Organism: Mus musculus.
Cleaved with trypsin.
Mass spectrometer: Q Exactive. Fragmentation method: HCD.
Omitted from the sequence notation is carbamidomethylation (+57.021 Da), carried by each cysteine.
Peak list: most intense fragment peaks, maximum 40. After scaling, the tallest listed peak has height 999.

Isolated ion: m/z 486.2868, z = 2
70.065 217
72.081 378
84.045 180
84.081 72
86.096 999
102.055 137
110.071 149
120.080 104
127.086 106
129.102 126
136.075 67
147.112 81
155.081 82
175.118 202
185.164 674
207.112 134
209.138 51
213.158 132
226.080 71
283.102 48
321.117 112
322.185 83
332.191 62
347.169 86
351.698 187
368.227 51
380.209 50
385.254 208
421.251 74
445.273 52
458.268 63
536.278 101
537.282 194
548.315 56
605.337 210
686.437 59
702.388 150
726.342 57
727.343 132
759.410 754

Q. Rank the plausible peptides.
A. VIGPGYPIR - 0.99

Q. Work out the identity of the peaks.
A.
* 175.12 = y1
* 385.25 = y3
* 548.32 = y4
* 605.34 = y5
* 702.39 = y6
* 351.70 = y6²⁺
* 759.41 = y7
* 380.21 = y7²⁺
* 213.16 = b2
* 368.23 = y3-NH3
* 185.16 = a2
* 127.09 = int. GP-CO
* 155.08 = int. GP
* 70.07 = imm P
* 72.08 = imm V
* 86.10 = imm L/I
* 136.08 = imm Y

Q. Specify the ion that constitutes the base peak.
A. At m/z 86.096: imm L/I, corresponding to the immonium ion of leucine or isoleucine.

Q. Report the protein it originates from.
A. Myelin-oligodendrocyte glycoprotein (Mog, Q61885), residues 33 to 41.

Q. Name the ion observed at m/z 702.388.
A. m/z 702.388 corresponds to y6, i.e. the last 6 residues (PGYPIR), charge 1+.